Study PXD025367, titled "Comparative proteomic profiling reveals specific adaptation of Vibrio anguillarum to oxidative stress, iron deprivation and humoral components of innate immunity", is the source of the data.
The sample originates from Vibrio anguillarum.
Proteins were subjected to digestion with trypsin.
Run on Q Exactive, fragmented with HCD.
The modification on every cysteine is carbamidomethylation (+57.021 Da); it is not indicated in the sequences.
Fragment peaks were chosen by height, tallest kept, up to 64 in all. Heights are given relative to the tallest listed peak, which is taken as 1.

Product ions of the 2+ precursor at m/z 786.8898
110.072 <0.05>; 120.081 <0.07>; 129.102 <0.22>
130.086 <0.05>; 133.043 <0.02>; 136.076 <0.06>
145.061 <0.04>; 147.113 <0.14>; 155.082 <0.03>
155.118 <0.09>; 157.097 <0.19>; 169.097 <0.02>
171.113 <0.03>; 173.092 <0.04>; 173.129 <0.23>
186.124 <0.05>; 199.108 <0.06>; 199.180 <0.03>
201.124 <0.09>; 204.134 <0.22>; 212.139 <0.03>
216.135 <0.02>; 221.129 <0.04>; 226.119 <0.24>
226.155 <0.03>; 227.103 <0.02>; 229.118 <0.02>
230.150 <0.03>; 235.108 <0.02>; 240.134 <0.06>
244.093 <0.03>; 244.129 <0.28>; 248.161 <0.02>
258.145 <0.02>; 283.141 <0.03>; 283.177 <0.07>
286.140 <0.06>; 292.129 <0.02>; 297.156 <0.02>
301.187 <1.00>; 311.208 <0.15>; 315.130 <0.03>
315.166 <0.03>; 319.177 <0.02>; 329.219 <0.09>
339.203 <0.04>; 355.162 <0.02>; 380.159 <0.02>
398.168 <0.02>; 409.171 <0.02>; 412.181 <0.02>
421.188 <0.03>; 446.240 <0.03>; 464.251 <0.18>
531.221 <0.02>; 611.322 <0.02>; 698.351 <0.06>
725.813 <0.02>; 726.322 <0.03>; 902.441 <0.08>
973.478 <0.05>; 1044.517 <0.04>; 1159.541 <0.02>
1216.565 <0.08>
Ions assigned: 147.113 [y1 +K], 204.134 [y2 +G], 301.187 [y3 +P], 464.251 [y4 +Y], 611.322 [y5 +F], 698.351 [y6 +S], 902.441 [y8 +GF], 973.478 [y9 +A], 1044.517 [y10 +A], 1159.541 [y11 +D], 1216.565 [y12 +G], 157.097 [b2 +VG], 244.129 [b3 +S], 130.086 [y1-17], 186.124 [y2-18], 283.177 [y3-18], 446.240 [y4-18], 226.119 [b3-18], 339.203 [b4-18], 129.102 [a2], 216.135 [a3], 145.061 [int(GS)], 155.082 [int(PG)], 171.113 [int(IG)], 173.129 [int(SI-28)], 201.124 [int(SI)], 235.108 [int(FS)], 240.134 [int(GSI-18)], 244.093 [int(GDA)], 258.145 [int(GSI)], 286.140 [int(IGD)], 292.129 [int(GFS)], 315.130 [int(GDAA)], 315.166 [int(GSIG)], 380.159 [int(SFY-18)], 398.168 [int(SFY)], 120.081 [F immonium], 136.076 [Y immonium]
Candidate: VGSIGDAAGFSFYPGK
Estimated probability: 0.99
Not ruled out: none
Chemical formula: C73H105N17O22
Calculated mass: 1571.7620 Da
Precursor error: +1.9 ppm
Intensity explained: 80%
Bonds covered: 13 of 15
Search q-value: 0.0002
Neutral mass: 1571.765 Da
Stretches of unproven order: V1-G2, G9-F10